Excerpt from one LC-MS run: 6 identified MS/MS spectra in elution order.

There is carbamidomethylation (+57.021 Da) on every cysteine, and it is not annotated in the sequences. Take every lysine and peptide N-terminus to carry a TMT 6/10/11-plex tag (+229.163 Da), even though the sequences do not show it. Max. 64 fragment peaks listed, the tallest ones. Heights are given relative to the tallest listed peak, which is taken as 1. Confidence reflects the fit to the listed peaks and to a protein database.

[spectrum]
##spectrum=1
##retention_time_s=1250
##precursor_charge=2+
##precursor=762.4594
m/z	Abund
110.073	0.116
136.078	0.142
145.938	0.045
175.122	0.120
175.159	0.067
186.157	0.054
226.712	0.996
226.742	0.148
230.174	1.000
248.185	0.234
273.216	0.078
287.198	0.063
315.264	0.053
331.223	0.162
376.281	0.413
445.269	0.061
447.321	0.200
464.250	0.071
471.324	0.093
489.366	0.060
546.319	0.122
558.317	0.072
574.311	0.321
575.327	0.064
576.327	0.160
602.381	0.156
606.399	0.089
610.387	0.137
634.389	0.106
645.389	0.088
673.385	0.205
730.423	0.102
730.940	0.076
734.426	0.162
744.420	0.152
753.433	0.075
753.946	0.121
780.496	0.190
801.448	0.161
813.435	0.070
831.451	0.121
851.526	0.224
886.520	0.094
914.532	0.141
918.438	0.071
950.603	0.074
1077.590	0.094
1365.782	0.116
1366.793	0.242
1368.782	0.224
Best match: TNEVAGLYAK, probability 99%
Order taken from the database: none
Fragment matches:
cleaved tag 230.174
y1 376.281
b3 574.311
y6 851.526
b4 673.385
y2 447.321
y5 780.496
b1 331.223
b6 801.448
b5 744.420
Imm-Y 136.078
b7 914.532
y3 610.387
a3 546.319
precursor-NH3++ 753.946
b8 1077.590
a4 645.389
y7 950.603
b2 445.269

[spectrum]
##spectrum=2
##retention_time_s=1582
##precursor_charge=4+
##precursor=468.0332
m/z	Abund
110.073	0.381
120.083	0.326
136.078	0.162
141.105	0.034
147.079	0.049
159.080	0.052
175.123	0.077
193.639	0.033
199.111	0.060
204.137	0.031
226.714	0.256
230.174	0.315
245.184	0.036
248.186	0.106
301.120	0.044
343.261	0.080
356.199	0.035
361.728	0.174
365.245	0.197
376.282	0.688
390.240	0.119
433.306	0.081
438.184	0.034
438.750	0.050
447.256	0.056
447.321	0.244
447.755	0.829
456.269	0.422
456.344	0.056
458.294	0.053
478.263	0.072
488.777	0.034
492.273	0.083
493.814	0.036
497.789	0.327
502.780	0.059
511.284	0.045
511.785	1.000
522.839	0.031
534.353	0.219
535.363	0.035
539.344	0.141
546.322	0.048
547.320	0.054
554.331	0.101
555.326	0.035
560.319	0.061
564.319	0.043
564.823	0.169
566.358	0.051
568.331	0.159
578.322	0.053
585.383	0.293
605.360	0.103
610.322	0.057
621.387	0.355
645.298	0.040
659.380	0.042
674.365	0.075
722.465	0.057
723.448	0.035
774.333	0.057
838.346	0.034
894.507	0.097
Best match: LLEHGDQLLSSAK, probability 99%
Order taken from the database: none
Fragment matches:
b7++ 511.785
b6++ 447.755
y1 376.282
Imm-H 110.073
y4 621.387
cleaved tag 230.174
b3 585.383
y2 447.321
y3 534.353
b4++ 361.728
b8++ 568.331
b5++ 390.240
b6 894.507
b1 343.261
b7-H2O++ 502.780
b2 456.344
int(SA) 159.080
b6-H2O++ 438.750
int(GDQ) 301.120
b10-H2O++ 659.380
y3 13C 535.363
int(HGDQ) 438.184

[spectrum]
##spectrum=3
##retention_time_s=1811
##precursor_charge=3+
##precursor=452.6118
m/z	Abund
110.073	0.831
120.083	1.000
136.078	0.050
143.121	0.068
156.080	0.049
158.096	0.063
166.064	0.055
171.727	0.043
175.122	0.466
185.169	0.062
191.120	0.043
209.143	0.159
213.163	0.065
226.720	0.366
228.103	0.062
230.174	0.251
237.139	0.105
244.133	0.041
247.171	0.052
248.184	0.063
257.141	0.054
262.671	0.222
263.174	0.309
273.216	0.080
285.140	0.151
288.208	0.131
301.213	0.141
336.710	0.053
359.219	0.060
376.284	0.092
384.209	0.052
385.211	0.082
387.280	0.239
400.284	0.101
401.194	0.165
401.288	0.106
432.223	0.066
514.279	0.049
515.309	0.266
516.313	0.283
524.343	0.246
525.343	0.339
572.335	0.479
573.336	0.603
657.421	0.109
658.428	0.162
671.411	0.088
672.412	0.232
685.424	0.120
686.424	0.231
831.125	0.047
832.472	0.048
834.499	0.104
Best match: AVDGIFHVLR, probability 99%
Organism: Arabidopsis thaliana; Order taken from the database: none
Fragment matches:
Imm-F 120.083
Imm-H 110.073
b4 572.335
y1 175.122
b3 515.309
cleaved tag 230.174
y4 524.343
y3 387.280
y4++ 262.671
int(HV-CO) 209.143
int(FH) 285.140
b1 301.213
y2 288.208
b5 685.424
a5 657.421
int(HV) 237.139
b2 400.284
y5 671.411
int(VDGI) 385.211
a1 273.216
int(VL) 213.163
y1-NH3 158.096
int(VL-CO) 185.169
int(FH-CO) 257.141
int(FHV) 384.209

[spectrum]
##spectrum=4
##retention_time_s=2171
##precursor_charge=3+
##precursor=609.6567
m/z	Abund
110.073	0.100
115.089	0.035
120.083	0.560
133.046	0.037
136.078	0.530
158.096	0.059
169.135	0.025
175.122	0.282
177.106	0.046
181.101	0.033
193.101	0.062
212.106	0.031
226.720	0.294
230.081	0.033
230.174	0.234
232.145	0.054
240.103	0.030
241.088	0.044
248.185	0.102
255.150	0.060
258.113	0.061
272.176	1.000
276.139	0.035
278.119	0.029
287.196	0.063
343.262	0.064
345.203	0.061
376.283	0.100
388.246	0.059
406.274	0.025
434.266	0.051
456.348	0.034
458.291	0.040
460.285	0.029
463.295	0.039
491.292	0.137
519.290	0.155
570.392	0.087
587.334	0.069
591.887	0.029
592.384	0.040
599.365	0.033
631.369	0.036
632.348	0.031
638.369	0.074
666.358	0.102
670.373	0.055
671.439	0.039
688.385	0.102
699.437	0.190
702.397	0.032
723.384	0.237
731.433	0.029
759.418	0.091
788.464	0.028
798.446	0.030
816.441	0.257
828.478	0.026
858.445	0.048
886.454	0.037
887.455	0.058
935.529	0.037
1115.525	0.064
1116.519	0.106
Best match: GTMFGYNDLIVDPR, probability 99%
Order taken from the database: N7-D8, I10-D12
Fragment matches:
y2 272.176
Imm-F 120.083
Imm-Y 136.078
y1 175.122
b5 723.384
cleaved tag 230.174
b3 519.290
a3 491.292
b4 666.358
a4 638.369
b8 1115.525
b1 287.196
y2-NH3 255.150
y1-NH3 158.096
b2 388.246
a6 858.445
b6 886.454
y5 599.365
int(ND) 230.081
int(YN) 278.119

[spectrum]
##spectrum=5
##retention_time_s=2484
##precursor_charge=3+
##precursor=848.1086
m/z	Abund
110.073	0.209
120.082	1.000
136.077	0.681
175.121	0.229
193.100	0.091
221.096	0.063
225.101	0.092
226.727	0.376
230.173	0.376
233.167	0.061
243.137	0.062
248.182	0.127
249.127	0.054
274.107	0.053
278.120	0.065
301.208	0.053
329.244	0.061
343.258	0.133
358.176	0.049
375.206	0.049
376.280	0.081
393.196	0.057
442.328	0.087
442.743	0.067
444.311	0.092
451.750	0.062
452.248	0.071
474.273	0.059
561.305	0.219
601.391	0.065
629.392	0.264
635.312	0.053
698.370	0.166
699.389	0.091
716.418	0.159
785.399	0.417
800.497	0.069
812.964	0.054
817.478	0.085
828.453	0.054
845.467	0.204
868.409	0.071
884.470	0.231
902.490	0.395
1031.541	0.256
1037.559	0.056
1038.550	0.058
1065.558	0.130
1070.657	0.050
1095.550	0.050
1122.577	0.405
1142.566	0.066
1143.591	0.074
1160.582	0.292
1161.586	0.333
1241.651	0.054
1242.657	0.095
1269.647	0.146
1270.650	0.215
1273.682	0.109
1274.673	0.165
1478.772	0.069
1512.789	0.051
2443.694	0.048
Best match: LTGQSEGYGFIEFVSHSVAER, probability 99%
Order taken from the database: G3-Q4, A19-E20
Fragment matches:
Imm-F 120.082
Imm-Y 136.077
y7 785.399
b9 1122.577
b7 902.490
cleaved tag 230.173
y10 13C 1161.586
y10 1160.582
b4 629.392
y9 1031.541
y8 884.470
y1 175.121
y5 561.305
b10 13C 1270.650
Imm-H 110.073
b6 845.467
y6 698.370
y11 13C 1274.673
b5 716.418
b10 1269.647
b1 343.258
b8 1065.558
y11 1273.682
b2 444.311
int(SH) 225.101
b5-NH3 699.389
int(GY-CO) 193.100
a6 817.478
y8++ 442.743
y10-H2O 1142.566
a4 601.391
int(GYG) 278.120
int(GY) 221.096
int(IE) 243.137
y4 474.273
a8 13C 1038.550
a8 1037.559
a10 1241.651
int(SEG) 274.107
y3 375.206
y3-NH3 358.176

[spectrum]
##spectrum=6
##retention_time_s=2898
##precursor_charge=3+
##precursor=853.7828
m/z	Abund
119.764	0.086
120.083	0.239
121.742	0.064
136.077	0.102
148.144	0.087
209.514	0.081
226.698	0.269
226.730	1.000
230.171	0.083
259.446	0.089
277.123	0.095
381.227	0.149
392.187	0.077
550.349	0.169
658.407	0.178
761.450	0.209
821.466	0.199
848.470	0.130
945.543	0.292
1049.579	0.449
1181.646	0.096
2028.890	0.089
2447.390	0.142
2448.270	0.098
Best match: VLSEYLDMFEASPSPNSSK, probability 90%
Order taken from the database: V1-E4, L6-D7, M8-S12, P15-N16, S17-K19
Fragment matches:
b7 1049.579
y7 945.543
Imm-F 120.083
y5 761.450
b5 821.466
b4 658.407
y3 550.349
y5++ 381.227
y6 848.470
Imm-Y 136.077
int(FE) 277.123
cleaved tag 230.171
int(YLD) 392.187

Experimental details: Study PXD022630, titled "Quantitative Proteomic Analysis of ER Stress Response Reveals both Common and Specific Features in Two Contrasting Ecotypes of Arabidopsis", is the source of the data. Organism: Arabidopsis thaliana. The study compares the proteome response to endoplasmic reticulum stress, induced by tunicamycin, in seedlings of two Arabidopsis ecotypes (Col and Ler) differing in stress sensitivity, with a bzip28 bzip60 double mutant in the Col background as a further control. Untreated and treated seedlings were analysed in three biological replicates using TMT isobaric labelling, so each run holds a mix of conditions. Experimental condition: material: whole seedlings. Proteolytic enzyme: trypsin. Data were collected with HCD fragmentation on Q Exactive.